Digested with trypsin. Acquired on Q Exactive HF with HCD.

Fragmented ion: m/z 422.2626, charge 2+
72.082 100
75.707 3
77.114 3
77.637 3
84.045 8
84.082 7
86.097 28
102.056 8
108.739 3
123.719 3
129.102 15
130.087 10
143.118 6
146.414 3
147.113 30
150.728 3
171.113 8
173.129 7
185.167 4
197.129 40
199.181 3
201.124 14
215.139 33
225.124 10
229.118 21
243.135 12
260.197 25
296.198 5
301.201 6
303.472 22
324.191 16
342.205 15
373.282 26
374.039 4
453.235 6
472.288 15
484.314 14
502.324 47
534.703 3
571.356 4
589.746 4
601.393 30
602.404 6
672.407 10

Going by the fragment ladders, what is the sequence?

The neutral mass calculated from the precursor m/z 422.2626 and charge 2+ is 842.511 Da.

y-ion series, C-terminus onward, starting at 19.018 (water plus a proton):
y1 147.113: +128.095 = K
y2 260.197: +113.084 = L/I
y3 373.282: +113.085 = L/I
y4 502.324: +129.042 = E
y5 601.393: +99.069 = V
End of the y ladder to MH+: 242.12 = maybe E + L/I, or K + N; order not shown

b ions: N-terminus first, starting mass one proton (1.007):
b2 243.135: +242.128 = maybe E + L/I, or K + N; order not shown
b3 342.205: +99.070 = V

Together the steps give <242.128>VELLK, with each open stretch written as its mass. Each L may be isoleucine.

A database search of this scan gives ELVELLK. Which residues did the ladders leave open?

Gap 242.128 -> EL (242.127)
The peptide's calculated mass is 842.511 Da.

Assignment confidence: 0.98
Peak labels: 72.082 = Imm-V | 84.045 = Imm-E-H2O | 84.082 = Imm-K-NH3 | 86.097 = Imm-L/I | 102.056 = a1 | 129.102 = y1-H2O | 130.087 = y1-NH3 | 147.113 = y1 | 201.124 = internal-VE-CO | 215.139 = a2 | 225.124 = b2-H2O | 229.118 = internal-VE | 243.135 = b2 | 260.197 = y2 | 301.201 = y5++ | 324.191 = b3-H2O | 342.205 = b3 | 373.282 = y3 | 453.235 = b4-H2O | 484.314 = y4-H2O | 502.324 = y4 | 601.393 = y5